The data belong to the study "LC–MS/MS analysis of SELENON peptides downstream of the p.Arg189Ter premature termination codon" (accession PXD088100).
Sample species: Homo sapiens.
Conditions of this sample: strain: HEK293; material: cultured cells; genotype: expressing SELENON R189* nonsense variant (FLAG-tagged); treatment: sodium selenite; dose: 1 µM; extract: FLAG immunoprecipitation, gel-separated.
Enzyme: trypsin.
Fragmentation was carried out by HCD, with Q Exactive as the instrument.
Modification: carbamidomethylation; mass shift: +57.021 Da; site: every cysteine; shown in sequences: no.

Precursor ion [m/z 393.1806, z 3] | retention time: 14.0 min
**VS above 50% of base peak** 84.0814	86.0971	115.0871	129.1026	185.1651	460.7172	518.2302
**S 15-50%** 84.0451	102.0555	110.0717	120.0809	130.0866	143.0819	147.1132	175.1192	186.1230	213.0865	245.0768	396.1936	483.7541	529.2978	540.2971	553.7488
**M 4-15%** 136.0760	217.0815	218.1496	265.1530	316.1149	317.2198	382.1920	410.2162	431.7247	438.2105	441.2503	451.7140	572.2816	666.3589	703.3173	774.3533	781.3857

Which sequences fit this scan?
  AADEAMEERR | 0.99

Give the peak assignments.
518.2302 = y8²⁺, 115.0871 = a2, 460.7172 = y7²⁺, 175.1192 = y1, 553.7488 = y9²⁺, 396.1936 = y6²⁺, 143.0819 = b2, 84.0451 = E-H2O immonium, 102.0555 = E immonium, 451.7140 = y7-H2O²⁺, 774.3533 = y6-NH3, 703.3173 = y5-NH3, 572.2816 = y4-NH3, 316.1149 = ADE internal
Apparently also in the isolation window: VLGKDHPDVAK/3 at m/z 393.56, with 147.1132 = y1, 218.1496 = y2, 317.2198 = y3, 529.2978 = y5, 666.3589 = y6, 781.3857 = y7